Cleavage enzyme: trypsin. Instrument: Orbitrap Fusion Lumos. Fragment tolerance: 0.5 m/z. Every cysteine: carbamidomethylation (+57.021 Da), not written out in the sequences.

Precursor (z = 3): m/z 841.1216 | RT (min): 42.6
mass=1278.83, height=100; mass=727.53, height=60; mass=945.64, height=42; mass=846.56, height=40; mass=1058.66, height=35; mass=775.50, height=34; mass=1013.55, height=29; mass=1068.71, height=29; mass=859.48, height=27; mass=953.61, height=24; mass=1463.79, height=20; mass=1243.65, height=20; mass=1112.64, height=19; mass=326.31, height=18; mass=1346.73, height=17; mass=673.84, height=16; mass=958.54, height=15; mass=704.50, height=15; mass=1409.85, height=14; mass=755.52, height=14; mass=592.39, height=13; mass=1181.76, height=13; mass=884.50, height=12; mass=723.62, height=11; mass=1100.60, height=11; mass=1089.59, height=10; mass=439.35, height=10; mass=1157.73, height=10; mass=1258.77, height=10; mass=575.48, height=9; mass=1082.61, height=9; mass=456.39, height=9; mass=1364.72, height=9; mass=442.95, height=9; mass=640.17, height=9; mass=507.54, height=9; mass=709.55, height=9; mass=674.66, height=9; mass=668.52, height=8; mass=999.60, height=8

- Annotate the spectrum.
  y5	575.48
y6 +E	704.50
y7 +A	775.50
y8 +A	846.56
y9 +V	945.64
y10 +I	1058.66
y11 +V	1157.73
y12 +T	1258.77
b6	668.52
b9 +DES	999.60
b10 +T	1100.60
b12 +YT	1364.72
b13 +V	1463.79
y4-H2O	456.39
b10-H2O	1082.61
b12-H2O	1346.73
b13-H2O^2	723.62
a7	755.52
a8	884.50

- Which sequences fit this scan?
  LREVGIDESTYTVIVAAETVISR
Assignment confidence: 0.99

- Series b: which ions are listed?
  b6, b9, b10, b12 and b13.

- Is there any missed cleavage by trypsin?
  1 missed: after R2.

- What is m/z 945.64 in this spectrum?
  Ion y9 is the peak at m/z 945.64: the last 9 residues (VAAETVISR), charge 1+.

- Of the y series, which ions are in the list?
  y5, y6, y7, y8, y9, y10, y11 and y12.